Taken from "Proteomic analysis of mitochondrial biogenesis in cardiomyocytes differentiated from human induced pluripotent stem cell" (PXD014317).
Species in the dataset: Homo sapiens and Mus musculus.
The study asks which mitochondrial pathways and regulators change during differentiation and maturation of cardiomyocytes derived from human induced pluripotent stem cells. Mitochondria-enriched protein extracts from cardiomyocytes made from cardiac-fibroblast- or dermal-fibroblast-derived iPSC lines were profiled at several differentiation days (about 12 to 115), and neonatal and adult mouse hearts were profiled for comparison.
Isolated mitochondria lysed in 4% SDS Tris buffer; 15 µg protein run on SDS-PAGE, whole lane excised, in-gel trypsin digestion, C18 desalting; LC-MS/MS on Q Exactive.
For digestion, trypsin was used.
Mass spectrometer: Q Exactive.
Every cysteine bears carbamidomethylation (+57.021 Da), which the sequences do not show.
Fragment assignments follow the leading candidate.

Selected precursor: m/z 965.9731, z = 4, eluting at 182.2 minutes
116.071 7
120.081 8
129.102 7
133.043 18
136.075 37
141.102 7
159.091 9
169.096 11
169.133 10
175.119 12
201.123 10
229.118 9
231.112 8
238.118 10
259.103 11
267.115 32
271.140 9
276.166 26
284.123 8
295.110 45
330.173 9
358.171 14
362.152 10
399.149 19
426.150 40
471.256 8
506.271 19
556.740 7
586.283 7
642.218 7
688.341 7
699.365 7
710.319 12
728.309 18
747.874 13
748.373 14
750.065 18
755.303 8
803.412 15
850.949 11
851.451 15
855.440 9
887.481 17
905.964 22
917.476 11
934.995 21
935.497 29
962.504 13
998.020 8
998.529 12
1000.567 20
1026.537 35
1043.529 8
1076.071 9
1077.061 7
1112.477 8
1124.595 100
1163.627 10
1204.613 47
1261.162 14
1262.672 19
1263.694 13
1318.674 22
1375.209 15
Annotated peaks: immonium F at 120.081, immonium C(cam) at 133.043, immonium Y at 136.075, immonium W at 159.091, y1 at 175.119, int. LS at 201.123, int. ID at 229.118, b2-CH4SO at 231.112, int. SGN at 259.103, a2 at 267.115, int. GNV at 271.140, y2 at 276.166, b2 at 295.110, int. SGNV at 358.171, b3-CH4SO at 362.152, b3 at 426.150, b5 at 642.218, y5 at 688.341, y12²⁺ at 747.874, y12²⁺ iso1 at 748.373, y20³⁺ at 750.065, b6 at 755.303, y21³⁺ at 803.412, y14²⁺ at 855.440, y15²⁺ at 905.964, y16²⁺ at 962.504, y17²⁺ at 998.020, y17²⁺ iso1 at 998.529, y18²⁺ at 1026.537, y19²⁺ at 1076.071, b10 at 1112.477, y20²⁺ at 1124.595, y21²⁺ at 1204.613, y22²⁺ at 1261.162, y23²⁺ at 1318.674, y24²⁺ at 1375.209
Possible identities:
1. M(ox)FMSELSGNVIDICPVGALTSKPYAFTARPWETR (0.95)
PTMs: oxidation on M1; Molecular formula: C172H266N44O51S3; Calculated mass: 3859.8736 Da; Precursor mass error: -2.7 ppm; Matched intensity: 67%; Bond coverage: 19 of 33; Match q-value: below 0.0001; Neutral mass: 3859.863 Da